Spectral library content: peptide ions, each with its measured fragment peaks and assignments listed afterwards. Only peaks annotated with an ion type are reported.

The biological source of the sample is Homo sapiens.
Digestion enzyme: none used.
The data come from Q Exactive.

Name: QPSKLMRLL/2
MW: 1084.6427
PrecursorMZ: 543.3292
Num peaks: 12
208.108 29 b2-H2O
209.092 9 b2-NH3
401.287 14 y3
412.234 6 b7-H2O++
532.328 53 y4
537.305 15 b5-NH3
645.412 80 y5
773.504 23 y6
824.446 38 b7-NH3
860.540 100 y7
937.527 20 b8-NH3
957.583 18 y8
Posterior probability: 99%

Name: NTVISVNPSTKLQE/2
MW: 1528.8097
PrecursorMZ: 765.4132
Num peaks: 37
188.103 11 a2
198.087 15 b2-H2O
201.123 4 int(TV)
213.160 3 int(VI)
216.098 42 b2
258.108 13 y2-H2O
259.092 12 y2-NH3
276.119 9 y2
287.171 18 a3
297.156 41 b3-H2O
315.166 68 b3
414.235 23 int(ISVN)
428.250 21 b4
497.271 14 b5-H2O
515.282 7 b5
517.298 15 y4
527.319 10 int(PSTKL)
596.340 13 b6-H2O
618.345 12 y5
655.378 19 int(PSTKLQ)
705.378 6 y6
728.398 5 b7
784.417 5 y7-H2O
785.404 12 y7-NH3
802.433 100 y7
898.458 3 y8-H2O
899.454 9 y8-NH3
916.474 65 y8
1015.542 22 y9
1085.553 11 y10-NH3
1102.574 91 y10
1141.625 5 b11
1198.634 8 y11-NH3
1215.659 72 y11
1237.691 6 b12-NH3
1254.707 32 b12
1314.730 8 y12
Posterior probability: 99%

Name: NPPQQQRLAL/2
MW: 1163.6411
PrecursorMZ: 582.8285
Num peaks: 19
132.102 2 y1
184.108 11 a2
195.076 2 b2-NH3
203.139 2 y2
212.103 4 b2
226.118 3 int(PQ)
292.128 2 b3-NH3
472.326 2 y4
517.293 3 y9-NH3++
573.816 2 precursor-H2O++
600.383 5 y5
711.407 3 y6-NH3
728.443 11 y6
832.401 3 b7-NH3
839.471 3 y7-NH3
856.498 12 y7
936.526 12 y8-NH3
953.555 100 y8
1050.595 80 y9
Posterior probability: 99%

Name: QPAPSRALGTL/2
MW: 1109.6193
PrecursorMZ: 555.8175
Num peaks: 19
132.102 23 y1
159.076 10 int(GT)
208.108 37 b2-H2O
209.092 8 b2-NH3
233.149 14 y2
272.160 19 y3-H2O
310.661 5 b6-NH3++
620.317 10 b6-NH3
691.352 34 b7-NH3
717.427 10 y7
796.469 23 y8-H2O
804.436 65 b8-NH3
814.478 94 y8
861.457 72 b9-NH3
885.518 100 y9
962.502 54 b10-NH3
979.531 42 b10
982.568 9 y10
1110.630 93 precursor
Posterior probability: 99%